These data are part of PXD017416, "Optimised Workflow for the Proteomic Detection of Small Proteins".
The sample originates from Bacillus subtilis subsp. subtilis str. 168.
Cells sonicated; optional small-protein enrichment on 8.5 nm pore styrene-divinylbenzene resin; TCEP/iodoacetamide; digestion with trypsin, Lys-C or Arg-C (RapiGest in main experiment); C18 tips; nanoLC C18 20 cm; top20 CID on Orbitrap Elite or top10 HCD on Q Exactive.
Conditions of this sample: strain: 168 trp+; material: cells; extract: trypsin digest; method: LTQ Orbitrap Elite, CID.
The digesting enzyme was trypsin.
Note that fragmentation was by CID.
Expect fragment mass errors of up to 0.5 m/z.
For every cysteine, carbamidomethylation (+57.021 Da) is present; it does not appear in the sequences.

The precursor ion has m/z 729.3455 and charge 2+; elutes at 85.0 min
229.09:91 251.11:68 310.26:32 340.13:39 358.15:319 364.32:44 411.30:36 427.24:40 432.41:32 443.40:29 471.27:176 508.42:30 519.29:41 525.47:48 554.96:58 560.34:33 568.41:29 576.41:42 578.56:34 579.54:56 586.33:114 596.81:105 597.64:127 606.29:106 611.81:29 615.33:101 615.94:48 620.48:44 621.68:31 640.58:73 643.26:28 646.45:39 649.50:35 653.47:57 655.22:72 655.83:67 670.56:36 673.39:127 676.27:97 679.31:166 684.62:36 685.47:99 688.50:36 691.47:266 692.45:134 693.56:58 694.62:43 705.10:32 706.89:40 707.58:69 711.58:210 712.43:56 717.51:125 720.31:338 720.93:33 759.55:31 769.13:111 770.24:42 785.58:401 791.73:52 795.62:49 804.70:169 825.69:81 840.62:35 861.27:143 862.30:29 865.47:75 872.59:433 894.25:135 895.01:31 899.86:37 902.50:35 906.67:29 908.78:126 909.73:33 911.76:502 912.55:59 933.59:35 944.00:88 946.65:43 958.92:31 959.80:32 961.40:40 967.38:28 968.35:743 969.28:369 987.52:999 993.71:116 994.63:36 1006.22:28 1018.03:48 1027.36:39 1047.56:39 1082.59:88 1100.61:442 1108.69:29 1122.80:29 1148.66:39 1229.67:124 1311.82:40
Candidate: DLEIDSPYNTYK [0.99]
Chemical formula: C65H96N14O24
Error: +2.9 ppm
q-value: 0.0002
Protein match: Endolytic murein transglycosylase (mltG, O34758)
Protein positions: 287-298
Species: Bacillus subtilis
Measured neutral mass: 1456.676 Da
Labelled peaks: 310.26 (y2); 411.30 (y3); 525.47 (y4); 688.50 (y5); 785.58 (y6); 872.59 (y7); 987.52 (y8); 1100.61 (y9); 1229.67 (y10); 615.33 (y10++); 229.09 (b2); 358.15 (b3); 471.27 (b4); 586.33 (b5); 673.39 (b6); 933.59 (b8); 1047.56 (b9); 1148.66 (b10); 1082.59 (y9-H2O); 340.13 (b3-H2O); 568.41 (b5-H2O); 443.40 (a4); 720.31 (precursor-H2O++)